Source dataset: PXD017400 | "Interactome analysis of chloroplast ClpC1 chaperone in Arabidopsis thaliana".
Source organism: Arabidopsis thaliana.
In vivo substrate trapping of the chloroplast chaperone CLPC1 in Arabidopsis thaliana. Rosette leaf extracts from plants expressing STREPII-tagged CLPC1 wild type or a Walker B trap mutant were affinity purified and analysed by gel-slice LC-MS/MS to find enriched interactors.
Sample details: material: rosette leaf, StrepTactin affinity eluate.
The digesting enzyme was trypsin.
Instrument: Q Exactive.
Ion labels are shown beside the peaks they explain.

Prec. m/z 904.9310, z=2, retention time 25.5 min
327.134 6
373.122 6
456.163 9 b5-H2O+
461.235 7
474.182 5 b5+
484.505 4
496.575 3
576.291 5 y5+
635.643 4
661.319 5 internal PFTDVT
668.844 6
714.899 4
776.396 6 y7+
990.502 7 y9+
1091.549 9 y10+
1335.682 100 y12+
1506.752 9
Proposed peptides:
  EGDATPFTDVTVDNISK (0.90)
Modified residues: none | Cleavages seen: 5 of 16 | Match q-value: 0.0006 | Observed mass: 1807.847 Da | Order not shown by the fragments: E1-T5, P6-F7, D9-V10, T11-V12, D13-K17